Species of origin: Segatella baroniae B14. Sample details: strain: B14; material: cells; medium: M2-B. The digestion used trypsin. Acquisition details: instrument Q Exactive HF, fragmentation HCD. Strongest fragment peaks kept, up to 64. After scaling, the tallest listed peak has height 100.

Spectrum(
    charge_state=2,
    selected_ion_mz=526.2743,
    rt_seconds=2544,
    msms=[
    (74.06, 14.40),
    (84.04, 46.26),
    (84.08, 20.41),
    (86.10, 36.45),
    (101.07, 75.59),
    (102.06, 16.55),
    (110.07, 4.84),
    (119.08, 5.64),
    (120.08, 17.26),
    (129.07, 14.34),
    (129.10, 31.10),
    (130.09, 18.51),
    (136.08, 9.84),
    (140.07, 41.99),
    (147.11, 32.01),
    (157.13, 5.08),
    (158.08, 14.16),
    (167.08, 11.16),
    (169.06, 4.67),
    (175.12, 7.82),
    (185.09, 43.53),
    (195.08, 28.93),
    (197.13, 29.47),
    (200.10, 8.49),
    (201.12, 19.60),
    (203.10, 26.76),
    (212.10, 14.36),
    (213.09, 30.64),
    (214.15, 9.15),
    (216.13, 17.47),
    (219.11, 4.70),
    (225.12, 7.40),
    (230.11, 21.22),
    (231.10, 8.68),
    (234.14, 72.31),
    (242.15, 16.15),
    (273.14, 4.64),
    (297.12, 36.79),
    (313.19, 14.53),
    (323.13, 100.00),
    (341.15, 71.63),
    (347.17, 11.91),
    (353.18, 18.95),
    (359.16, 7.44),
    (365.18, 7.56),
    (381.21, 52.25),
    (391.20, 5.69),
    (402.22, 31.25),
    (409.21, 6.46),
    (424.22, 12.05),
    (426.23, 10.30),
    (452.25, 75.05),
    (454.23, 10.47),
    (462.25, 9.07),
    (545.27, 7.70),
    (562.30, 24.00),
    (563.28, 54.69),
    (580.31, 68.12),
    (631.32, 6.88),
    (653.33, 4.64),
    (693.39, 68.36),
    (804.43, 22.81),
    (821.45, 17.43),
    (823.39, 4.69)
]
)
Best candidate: ETQIQAFSK [high, 99%]
Modified residues: none
Explained intensity: 69%
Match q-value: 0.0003
From protein: Putative lipoprotein (PBR_1293, D8DTP2)
Species: Segatella baroniae
Measured neutral mass: 1050.534 Da
Order taken from the database: E1-T2
Assigned peaks: 101.07 imm. Q, 452.25 y4, 234.14 y2, 341.15 b3-18, 693.39 y6, 580.31 y5, 563.28 y5-17, 381.21 y3, 84.04 imm. E-18, 86.10 imm. L/I, 147.11 y1, 402.22 y7-18^2, 129.10 y1-18, 213.09 b2-18, 203.10 a2, 562.30 y5-18, 804.43 y7-17, 230.11 int(TQ), 84.08 imm. K-17, 130.09 y1-17, 216.13 y2-18, 821.45 y7, 120.08 imm. F, 102.06 a1, 242.15 int(QI), 313.19 int(IQA), 74.06 imm. T, 212.10 int(TQ-18), 347.17 int(QAF), 454.23 b4-18, 214.15 int(QI-28), 231.10 b2, 200.10 int(QA), 359.16 b3, 219.11 int(AF), 653.33 b6-18